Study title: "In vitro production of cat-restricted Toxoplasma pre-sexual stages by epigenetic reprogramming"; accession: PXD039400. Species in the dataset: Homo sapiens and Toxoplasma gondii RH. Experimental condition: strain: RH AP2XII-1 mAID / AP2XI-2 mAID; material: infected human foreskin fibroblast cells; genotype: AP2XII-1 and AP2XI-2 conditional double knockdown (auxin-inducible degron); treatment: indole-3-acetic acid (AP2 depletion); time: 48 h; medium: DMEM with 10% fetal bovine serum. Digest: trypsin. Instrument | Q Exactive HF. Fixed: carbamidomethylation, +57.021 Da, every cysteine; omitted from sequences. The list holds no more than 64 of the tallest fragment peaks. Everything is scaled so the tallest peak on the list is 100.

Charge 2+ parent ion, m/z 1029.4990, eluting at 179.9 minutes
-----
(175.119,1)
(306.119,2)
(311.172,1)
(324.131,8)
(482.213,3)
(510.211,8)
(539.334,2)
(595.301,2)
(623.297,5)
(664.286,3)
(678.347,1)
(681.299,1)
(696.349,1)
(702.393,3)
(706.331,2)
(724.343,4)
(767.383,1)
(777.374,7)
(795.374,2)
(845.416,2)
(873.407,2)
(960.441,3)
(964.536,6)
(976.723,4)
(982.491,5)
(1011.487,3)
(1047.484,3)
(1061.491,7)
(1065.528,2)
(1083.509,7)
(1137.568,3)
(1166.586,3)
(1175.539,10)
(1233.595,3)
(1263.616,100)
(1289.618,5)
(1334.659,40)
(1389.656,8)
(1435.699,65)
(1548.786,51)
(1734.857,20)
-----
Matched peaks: y1 at 175.119, b3-H2O at 306.119, b3 at 324.131, a4 at 482.213, b4 at 510.211, a5 at 595.301, b5 at 623.297, a6 at 696.349, b6-H2O at 706.331, b6 at 724.343, a7 at 767.383, b7-H2O at 777.374, b7 at 795.374, y11 at 1263.616, y12 at 1334.659, y13 at 1435.699, y14 at 1548.786, y15 at 1734.857
Proposed peptide: GEHWLTAPGECVSQAFLR (prob. 90%)
Modifications: only the fixed ones
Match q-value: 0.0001
Neutral mass: 2056.983 Da